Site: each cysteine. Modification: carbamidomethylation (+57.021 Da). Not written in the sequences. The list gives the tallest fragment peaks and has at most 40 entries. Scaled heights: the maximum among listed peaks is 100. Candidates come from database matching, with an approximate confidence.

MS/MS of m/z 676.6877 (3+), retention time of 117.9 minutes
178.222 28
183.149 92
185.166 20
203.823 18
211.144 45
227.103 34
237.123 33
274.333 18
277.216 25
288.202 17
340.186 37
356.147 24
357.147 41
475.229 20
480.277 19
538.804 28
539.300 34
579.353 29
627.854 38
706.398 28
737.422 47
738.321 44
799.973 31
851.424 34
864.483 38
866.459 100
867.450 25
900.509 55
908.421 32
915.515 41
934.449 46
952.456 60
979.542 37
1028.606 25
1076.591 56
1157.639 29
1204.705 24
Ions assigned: 480.277 [y4]; 579.353 [y5]; 737.422 [y7]; 866.459 [y8]; 979.542 [y9]; 1076.591 [y10]; 538.804 [y10++]; 738.321 [b6]; 851.424 [b7]; 952.456 [b8]; 934.449 [b8-H2O]; 340.186 [int(PIE)]
Call: KTYTDELTPIESAVSVFK, 90%
Modifications: none | Monoisotopic mass: 2027.0463 Da

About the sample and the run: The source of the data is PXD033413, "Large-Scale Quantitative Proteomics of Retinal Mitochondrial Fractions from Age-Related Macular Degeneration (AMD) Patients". The sample was sourced from Homo sapiens. The sample: material: retinal pigment epithelium, organelle-enriched fraction; clinical group: early AMD (Minnesota Grading System stage 2). Proteins were subjected to digestion with trypsin. Run on Orbitrap Fusion Lumos.